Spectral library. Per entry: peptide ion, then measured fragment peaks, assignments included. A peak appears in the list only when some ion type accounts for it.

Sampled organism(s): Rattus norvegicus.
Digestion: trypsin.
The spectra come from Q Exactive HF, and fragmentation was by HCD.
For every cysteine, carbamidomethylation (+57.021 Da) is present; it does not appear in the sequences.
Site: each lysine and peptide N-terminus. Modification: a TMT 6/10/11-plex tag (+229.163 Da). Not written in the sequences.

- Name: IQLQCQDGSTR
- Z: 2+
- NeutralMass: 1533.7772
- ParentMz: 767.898
mass, Intensity, Annotation
175.119, 0.24, y(1)
230.171, 0.54, intact tag
259.140, 0.07, y(2)-17
315.260, 0.21, a(1)
343.255, 0.43, b(1)
420.221, 1.00, y(4)
471.315, 0.27, b(2)
584.396, 0.16, b(3)
712.463, 0.19, b(4)
758.892, 0.14, precursor-18^2
759.385, 0.24, precursor-17^2
823.338, 0.09, y(7)
872.491, 0.08, b(5)
951.395, 0.09, y(8)
1064.479, 0.15, y(9)
1115.572, 0.45, b(7)
1192.542, 0.32, y(10)
P(correct): 99%

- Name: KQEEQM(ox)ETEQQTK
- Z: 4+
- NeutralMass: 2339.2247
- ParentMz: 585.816
mass, Intensity, Annotation
101.071, 0.27, immonium Q
102.055, 0.24, immonium E
213.087, 0.14, ET-18 internal
230.171, 0.22, intact tag
231.098, 0.11, ET internal
358.216, 0.17, y(4)-18^2
376.276, 0.69, y(1)
422.771, 0.10, b(3)^2
477.324, 1.00, y(2)
487.291, 0.32, b(4)^2
551.320, 0.69, b(5)^2
588.359, 0.21, y(3)-17
605.383, 0.60, y(3)
624.838, 0.43, b(6)^2
689.359, 0.55, b(7)^2
716.418, 0.20, y(4)-17
730.877, 0.18, b(8)-18^2
733.441, 0.21, y(4)
739.881, 0.33, b(8)^2
795.403, 0.11, b(9)-18^2
804.403, 0.24, b(9)^2
P(correct): 99%

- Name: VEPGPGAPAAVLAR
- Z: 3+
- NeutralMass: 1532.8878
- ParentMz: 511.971
mass, Intensity, Annotation
175.119, 0.28, y(1)
230.171, 0.78, intact tag
240.135, 0.17, APA internal
329.238, 0.17, b(1)
349.221, 0.33, y(7)^2
458.281, 0.44, b(2)
529.346, 0.38, y(5)
594.347, 0.42, b(4)-18
600.384, 0.40, y(6)
612.356, 0.72, b(4)
697.437, 1.00, y(7)
766.434, 0.42, b(6)
837.467, 0.26, b(7)
P(correct): 99%

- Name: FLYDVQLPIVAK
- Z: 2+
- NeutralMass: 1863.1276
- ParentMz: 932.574
mass, Intensity, Annotation
120.081, 0.12, immonium F
136.076, 0.10, immonium Y
211.144, 0.11, LP internal
230.171, 0.58, intact tag
349.244, 0.11, a(1)
376.276, 0.64, y(1)
377.238, 0.33, b(1)
447.315, 0.40, y(2)
490.323, 0.38, b(2)
546.383, 0.24, y(3)
653.384, 0.16, b(3)
756.517, 1.00, y(5)
768.417, 0.69, b(4)
867.487, 0.26, b(5)
869.597, 0.18, y(6)
924.058, 0.10, precursor-17^2
995.541, 0.55, b(6)
997.650, 0.13, y(7)
1096.736, 0.27, y(8)
1108.629, 0.50, b(7)
1211.745, 0.17, y(9)
1374.798, 0.10, y(10)
1375.800, 0.10, y(10) isotope
P(correct): 99%